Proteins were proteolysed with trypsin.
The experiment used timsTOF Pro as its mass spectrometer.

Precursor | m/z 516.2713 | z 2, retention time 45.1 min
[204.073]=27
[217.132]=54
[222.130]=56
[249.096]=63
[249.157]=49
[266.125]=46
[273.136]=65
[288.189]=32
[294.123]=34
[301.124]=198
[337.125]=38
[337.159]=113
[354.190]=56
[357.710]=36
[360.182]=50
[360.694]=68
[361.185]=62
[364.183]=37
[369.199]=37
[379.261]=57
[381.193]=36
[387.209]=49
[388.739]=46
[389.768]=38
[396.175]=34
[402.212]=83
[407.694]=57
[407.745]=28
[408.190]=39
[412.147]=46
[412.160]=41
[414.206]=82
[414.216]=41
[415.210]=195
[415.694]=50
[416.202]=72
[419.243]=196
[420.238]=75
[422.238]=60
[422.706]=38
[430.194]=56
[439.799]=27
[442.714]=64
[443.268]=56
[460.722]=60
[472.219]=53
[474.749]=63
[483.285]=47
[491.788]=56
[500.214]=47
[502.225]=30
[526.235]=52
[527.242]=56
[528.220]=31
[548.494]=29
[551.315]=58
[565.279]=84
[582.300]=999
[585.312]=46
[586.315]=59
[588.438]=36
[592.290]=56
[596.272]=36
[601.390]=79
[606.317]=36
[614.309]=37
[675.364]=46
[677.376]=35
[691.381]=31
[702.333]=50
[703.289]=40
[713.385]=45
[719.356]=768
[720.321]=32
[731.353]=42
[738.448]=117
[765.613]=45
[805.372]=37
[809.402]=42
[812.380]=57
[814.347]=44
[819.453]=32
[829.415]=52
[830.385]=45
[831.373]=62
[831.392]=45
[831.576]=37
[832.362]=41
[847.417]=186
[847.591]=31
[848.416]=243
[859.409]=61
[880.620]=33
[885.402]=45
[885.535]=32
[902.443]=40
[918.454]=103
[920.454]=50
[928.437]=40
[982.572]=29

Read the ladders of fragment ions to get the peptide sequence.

The precursor at m/z 516.2713 with charge 2+ has a neutral mass of 1030.528 Da.

y series | from C-terminus | start H2O + H+ (19.018):
y? 419.243: +400.225 = residues not identified by this step
y? 582.300: +163.057 = Y
y? 719.356: +137.056 = H
y? 847.417: +128.061 = Q
y? 918.454: +71.037 = A
Step from the final y ion to the whole peptide (MH+): 113.08 = L/I

Partial sequence: LAQHY[400.225]. L = Leu or Ile.

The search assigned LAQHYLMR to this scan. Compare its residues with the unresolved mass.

Gap 400.225 -> LMR (400.226)
Whole peptide: calculated 1030.538 Da, measured 1030.528.

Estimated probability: 0.99
Annotation: y3 (419.243), y4 (582.300), y5 (719.356), y5²⁺ (360.182), y6 (847.417), y7 (918.454), y3-NH3 (402.212), y4-NH3 (565.279), y5-NH3 (702.333), y6-NH3 (830.385), y6-NH3²⁺ (415.694), b5-NH3 (596.272), int AQH (337.159), int YLM (408.190), int HYL (414.206), y6-NH3 M+1 (831.392)